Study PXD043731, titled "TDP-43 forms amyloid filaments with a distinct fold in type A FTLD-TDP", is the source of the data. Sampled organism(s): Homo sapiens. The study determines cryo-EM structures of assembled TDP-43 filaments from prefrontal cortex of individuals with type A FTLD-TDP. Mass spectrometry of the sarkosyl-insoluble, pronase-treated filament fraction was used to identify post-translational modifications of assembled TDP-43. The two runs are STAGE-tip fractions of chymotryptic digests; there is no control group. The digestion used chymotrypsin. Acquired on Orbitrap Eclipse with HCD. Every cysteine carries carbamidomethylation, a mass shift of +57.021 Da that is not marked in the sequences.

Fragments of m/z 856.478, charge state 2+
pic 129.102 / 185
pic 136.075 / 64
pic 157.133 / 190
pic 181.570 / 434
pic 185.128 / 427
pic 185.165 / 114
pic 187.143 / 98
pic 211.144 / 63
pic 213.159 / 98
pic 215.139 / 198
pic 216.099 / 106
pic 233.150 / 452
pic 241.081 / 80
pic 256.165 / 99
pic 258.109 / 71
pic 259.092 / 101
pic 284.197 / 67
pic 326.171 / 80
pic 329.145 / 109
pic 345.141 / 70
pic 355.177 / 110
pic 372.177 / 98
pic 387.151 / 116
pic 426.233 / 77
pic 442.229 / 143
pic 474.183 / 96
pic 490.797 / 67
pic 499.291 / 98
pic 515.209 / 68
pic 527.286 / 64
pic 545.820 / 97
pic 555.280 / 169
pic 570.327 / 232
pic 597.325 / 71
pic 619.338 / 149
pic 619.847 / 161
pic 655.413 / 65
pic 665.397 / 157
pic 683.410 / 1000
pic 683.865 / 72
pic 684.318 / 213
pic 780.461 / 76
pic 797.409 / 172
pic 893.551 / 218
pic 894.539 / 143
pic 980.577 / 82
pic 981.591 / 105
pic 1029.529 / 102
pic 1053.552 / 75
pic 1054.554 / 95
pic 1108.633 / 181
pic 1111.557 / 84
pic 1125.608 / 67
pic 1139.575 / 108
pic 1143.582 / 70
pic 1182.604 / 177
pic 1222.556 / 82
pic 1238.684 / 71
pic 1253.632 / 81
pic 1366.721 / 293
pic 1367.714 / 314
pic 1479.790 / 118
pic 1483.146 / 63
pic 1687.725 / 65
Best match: IAAGEKIPLSQEEITL
Estimated confidence: 0.99
Alternatives: nothing close
Elemental formula: C76H130N18O26 | Theoretical neutral mass: 1710.9404 Da | Intensity explained: 65% | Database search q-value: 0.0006 | Protein: Methylcrotonoyl-CoA carboxylase subunit alpha, mitochondrial (MCCC1, Q96RQ3) | Order not fixed by the main ion series: I1-A2, G4-E5, T15-L16
Explained peaks: 157.133 = a2+ | 185.128 = b2+ | 211.144 = int IP | 215.139 = y2-H2O+ | 216.099 = int SQ | 233.150 = y2+ | 241.081 = int EE-H2O | 256.165 = b3+ | 258.109 = int QE | 259.092 = int EE | 329.145 = int AAGE | 345.141 = int SQE | 372.177 = int EEI | 387.151 = int QEE | 426.233 = int PLSQ | 442.229 = b5+ | 474.183 = int SQEE | 490.797 = b10++ | 545.820 = b11-H2O++ | 555.280 = int PLSQE | 570.327 = b6+ | 619.338 = b12++ | 655.413 = a7+ | 665.397 = b7-H2O+ | 683.410 = b7+ | 683.865 = b13++ | 684.318 = int PLSQEE | 780.461 = b8+ | 893.551 = b9+ | 980.577 = b10+ | 1108.633 = b11+ | 1125.608 = y10-NH3+ | 1366.721 = b13+ | 1367.714 = b13+ iso1 | 1479.790 = b14+